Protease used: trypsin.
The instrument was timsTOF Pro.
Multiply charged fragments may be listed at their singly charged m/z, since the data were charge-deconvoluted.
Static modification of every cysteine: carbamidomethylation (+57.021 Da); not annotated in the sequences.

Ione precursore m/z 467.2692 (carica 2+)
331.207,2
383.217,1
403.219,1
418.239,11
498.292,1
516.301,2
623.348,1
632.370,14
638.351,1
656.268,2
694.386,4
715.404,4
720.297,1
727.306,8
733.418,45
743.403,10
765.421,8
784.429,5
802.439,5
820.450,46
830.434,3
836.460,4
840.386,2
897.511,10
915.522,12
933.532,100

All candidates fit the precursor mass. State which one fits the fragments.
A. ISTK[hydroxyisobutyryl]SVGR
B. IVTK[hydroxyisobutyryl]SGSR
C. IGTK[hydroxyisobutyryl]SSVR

A

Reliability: very likely
Labelled peaks:
parent: 933.532
y7: 820.450
y6: 733.418
y5: 632.370
y4: 418.239
y7-H2O: 802.439
y6-H2O: 715.404
b4: 516.301
y3: 331.207
b4-H2O: 498.292
internal STK[hydroxyisobutyryl]: 403.219